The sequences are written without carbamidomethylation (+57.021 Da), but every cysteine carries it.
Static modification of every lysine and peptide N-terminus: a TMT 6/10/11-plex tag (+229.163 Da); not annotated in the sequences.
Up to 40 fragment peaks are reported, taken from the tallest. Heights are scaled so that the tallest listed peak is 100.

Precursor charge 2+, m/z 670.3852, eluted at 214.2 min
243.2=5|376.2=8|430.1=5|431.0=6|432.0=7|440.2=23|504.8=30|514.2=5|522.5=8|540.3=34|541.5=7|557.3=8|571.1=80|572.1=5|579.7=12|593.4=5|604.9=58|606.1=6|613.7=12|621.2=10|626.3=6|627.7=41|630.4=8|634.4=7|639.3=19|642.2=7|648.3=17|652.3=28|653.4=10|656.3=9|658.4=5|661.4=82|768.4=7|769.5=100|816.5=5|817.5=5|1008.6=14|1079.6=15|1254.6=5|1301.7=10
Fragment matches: y6 = 571.1, b4 = 656.3, b5 = 769.5, b8 = 1008.6, b9 = 1079.6, y2-H2O = 243.2, b4-NH3 = 639.3, parent-H2O++ = 661.4, y6 iso1 = 572.1
Peptide candidates: {"ESPLLPAAAEL": "high, 90%"}
Mods: only the fixed ones | Elemental formula: C58[13C]4H103N12[15N]O19 | Calculated mass: 1338.7598 Da | Mass error: -2.9 ppm | Source protein: DnaJ heat shock protein family (Hsp40) member C13 (Dnajc13, A0A8I6AFJ7) | Location: 1423-1433 | Measured neutral mass: 1338.756 Da | Cleavage: one end was not made by the enzyme

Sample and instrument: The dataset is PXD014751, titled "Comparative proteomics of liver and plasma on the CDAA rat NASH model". Source species: Rattus norvegicus. Conditions of this sample: strain: Han Wistar (RjHan:WI); time: 12 weeks on diet; diet: CDAA and CSAA animals mixed in one TMT plex. Proteolysis: trypsin. How were the spectra acquired? On Orbitrap Fusion Lumos, using CID. Expect fragment mass errors of up to 0.5 m/z.